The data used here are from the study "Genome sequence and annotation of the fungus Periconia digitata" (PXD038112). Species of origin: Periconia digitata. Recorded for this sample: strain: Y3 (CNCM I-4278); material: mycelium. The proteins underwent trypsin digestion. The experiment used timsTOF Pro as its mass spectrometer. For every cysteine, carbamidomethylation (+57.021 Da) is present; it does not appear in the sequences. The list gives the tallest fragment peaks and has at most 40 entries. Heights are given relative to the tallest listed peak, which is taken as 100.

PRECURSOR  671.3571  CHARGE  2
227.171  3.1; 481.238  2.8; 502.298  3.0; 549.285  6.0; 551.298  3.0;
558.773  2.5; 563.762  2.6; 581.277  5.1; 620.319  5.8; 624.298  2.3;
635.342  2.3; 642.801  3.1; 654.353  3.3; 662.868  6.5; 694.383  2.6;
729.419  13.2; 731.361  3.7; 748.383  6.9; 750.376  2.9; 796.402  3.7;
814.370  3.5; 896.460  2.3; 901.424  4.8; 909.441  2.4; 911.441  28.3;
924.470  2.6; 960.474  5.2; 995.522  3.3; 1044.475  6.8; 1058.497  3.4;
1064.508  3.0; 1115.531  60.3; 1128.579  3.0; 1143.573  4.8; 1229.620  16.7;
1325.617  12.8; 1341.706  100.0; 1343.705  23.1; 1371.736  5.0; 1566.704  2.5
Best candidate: IIGFYQAVSTDK (confident, 99%)
Modifications: none
Formula: C62H96N14O19
Monoisotopic mass: 1340.6976 Da
Cleavages seen: 6 of 11
Source protein: Peptidase M3A/M3B catalytic domain-containing protein (PDIGIT_LOCUS10210, A0A9W4XX57)
Protein positions: 76-87
Taxon: Periconia digitata
Specificity: one end was not made by the enzyme
Identified fragments: 549.285 = y5 | 620.319 = y6 | 748.383 = y7 | 911.441 = y8 | 1058.497 = y9 | 1115.531 = y10 | 227.171 = b2 | 731.361 = y7-NH3 | 481.238 = IGFY internal